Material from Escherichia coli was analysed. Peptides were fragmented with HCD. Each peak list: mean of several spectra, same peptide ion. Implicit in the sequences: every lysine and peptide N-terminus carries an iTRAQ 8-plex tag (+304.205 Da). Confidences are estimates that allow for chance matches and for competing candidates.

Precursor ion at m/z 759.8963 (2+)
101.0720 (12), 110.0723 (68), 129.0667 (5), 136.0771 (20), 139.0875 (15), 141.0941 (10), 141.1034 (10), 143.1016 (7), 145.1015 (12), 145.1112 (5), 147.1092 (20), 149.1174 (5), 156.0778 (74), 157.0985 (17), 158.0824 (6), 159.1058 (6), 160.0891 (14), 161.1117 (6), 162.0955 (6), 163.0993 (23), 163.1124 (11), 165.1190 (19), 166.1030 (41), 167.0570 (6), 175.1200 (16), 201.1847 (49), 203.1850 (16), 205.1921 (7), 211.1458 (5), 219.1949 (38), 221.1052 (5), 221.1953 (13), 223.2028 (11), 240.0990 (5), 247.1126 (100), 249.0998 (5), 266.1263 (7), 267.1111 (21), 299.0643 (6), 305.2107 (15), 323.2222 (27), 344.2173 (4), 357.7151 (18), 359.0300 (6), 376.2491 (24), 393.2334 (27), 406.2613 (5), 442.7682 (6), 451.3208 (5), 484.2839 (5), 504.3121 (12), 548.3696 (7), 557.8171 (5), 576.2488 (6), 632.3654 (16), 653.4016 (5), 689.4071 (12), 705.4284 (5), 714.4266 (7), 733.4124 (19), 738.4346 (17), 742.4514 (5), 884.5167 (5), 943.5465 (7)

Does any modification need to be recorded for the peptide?
None to report.

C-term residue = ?
It is histidine (H).

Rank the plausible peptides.
  AQQTPLYEQH (99%)

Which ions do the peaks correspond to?
156.08 (y1); 110.07 (immonium H); 376.25 (b1); 267.11 (y2-NH3); 136.08 (immonium Y); 733.41 (b4); 632.37 (b3); 305.21 (intact tag); 101.07 (immonium Q); 504.31 (b2); 266.13 (y2-H2O); 943.55 (b6); 576.25 (y4); 705.43 (a4)